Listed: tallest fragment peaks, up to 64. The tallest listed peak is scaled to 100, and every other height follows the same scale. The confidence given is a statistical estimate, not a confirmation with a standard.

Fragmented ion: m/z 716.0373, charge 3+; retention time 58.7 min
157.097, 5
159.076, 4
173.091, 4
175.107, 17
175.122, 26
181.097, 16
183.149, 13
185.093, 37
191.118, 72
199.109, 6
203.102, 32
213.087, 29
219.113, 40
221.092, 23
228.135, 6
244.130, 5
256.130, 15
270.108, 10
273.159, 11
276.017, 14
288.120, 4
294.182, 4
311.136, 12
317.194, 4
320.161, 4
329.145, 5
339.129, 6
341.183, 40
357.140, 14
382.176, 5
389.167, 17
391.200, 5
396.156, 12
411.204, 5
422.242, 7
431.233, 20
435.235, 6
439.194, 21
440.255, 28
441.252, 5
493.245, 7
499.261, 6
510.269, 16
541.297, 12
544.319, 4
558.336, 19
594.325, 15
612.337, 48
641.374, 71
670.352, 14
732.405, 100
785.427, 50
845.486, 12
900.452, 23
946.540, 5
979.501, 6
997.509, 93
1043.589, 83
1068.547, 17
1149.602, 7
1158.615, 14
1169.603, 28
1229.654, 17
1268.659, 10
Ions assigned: {"997.509": "y10", "191.118": "a2", "641.374": "y6", "785.427": "y8", "612.337": "int PDKVTA", "219.113": "b2", "341.183": "int PDK", "1169.603": "y12", "175.122": "y1", "900.452": "y9", "439.194": "b4", "431.233": "y4", "1068.547": "y11", "357.140": "int PDGS", "541.297": "int PDKVT", "1268.659": "y13", "270.108": "int PDG", "1149.602": "b11", "979.501": "y10-18", "499.261": "y10^2+", "411.204": "a4", "382.176": "b3", "317.194": "y3", "544.319": "y5", "320.161": "int YGV"}
Best candidate: AFYGVPDKVTAPDGSPINAAR 99%
Molecular formula: C96H148N26O30; Precursor error: +2.1 ppm; Matched intensity: 50%; Observed mass: 2145.090 Da

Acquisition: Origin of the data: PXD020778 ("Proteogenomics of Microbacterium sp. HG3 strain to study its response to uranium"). The biological material was derived from Microbacterium sp. The sample: strain: HG3. The digest was prepared with trypsin. Instrument | Q Exactive HF.